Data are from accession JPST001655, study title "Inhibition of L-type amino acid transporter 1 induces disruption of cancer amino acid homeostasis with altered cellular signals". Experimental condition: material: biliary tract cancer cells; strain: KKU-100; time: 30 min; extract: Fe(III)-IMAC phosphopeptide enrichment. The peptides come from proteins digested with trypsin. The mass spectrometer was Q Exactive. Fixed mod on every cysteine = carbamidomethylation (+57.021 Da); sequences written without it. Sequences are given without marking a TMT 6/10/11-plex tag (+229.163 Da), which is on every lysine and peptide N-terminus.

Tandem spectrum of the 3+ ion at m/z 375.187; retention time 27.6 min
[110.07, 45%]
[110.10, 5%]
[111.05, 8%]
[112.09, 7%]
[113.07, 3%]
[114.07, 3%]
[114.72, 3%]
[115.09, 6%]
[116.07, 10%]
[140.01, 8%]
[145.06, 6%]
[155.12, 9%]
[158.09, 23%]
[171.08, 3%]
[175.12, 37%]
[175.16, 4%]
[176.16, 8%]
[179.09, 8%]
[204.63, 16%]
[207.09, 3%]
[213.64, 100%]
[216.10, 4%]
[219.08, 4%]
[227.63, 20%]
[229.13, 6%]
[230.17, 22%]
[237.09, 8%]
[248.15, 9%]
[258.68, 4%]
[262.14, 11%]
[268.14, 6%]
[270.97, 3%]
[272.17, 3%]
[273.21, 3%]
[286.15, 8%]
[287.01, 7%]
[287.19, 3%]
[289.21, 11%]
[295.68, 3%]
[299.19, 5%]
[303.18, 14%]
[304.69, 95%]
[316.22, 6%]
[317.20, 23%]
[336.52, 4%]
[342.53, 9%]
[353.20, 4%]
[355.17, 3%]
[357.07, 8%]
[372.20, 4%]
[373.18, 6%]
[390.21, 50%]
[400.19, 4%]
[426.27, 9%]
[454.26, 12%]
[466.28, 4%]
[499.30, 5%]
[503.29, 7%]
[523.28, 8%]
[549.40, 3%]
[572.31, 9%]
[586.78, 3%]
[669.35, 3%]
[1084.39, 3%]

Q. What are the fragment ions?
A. 110.07 H immonium, 112.09 R-NH3 immonium, 145.06 int(SG), 158.09 y1-NH3, 175.12 y1, 216.10 int(SGA), 227.63 b2 2+, 229.13 y2-NH3, 230.17 tag ion, 262.14 b3-H3PO4 2+, 286.15 y3-NH3, 289.21 a1, 303.18 y3, 317.20 b1, 342.53 prec-H3PO4 3+, 372.20 y4-H2O, 373.18 y4-NH3, 390.21 y4, 426.27 a2, 454.26 b2, 503.29 y5, 523.28 b3-H3PO4, 572.31 y6-H3PO4

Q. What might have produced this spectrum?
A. SHS(ph)LSGAR
Chance of being right: 0.99

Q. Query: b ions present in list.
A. b1 and b2.